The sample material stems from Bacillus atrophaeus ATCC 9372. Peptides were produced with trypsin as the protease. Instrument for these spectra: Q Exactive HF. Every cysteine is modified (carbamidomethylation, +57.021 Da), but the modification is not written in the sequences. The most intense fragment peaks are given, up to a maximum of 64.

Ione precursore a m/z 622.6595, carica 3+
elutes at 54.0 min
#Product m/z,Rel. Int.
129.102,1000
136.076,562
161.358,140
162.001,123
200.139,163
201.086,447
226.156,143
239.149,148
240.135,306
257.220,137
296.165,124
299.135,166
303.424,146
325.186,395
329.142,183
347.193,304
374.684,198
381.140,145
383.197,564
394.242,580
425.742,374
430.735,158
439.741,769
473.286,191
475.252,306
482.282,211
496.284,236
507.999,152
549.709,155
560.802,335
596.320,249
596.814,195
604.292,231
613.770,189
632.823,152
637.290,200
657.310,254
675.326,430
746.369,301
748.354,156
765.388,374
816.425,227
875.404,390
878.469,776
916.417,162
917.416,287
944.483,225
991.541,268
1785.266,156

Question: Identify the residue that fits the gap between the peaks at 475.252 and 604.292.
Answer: For a gap of 129.040, the match is glutamate (E), with residue mass 129.043.

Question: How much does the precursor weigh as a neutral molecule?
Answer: Neutral mass: 1864.957 Da; formula: (m/z − 1.00728) × 3.

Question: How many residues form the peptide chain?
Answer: 16 residues in total.

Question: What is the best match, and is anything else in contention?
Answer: KLQHEELLEAAEQKEA 0.99

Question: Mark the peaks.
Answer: 201.086: y(2)-H2O, 347.193: y(3), 374.684: b(6)-NH3²⁺, 383.197: b(6)²⁺, 430.735: b(7)-H2O²⁺, 439.741: b(7)²⁺, 475.252: y(4), 496.284: b(8)²⁺, 560.802: b(9)²⁺, 596.320: b(10)²⁺, 604.292: y(5), 657.310: y(6)-H2O, 675.326: y(6), 746.369: y(7), 748.354: b(6)-NH3, 765.388: b(6), 875.404: y(8), 878.469: b(7), 991.541: b(8)

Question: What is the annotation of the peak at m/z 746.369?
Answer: The ion y(7) gives the peak at m/z 746.369; it corresponds to the last 7 residues (AAEQKEA), charge 1+.

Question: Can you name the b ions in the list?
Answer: b6, b7, b8, b9 and b10.

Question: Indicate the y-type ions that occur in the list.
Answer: y3, y4, y5, y6, y7 and y8.

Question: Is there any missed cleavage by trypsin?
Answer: n = 2; after K1 and K14.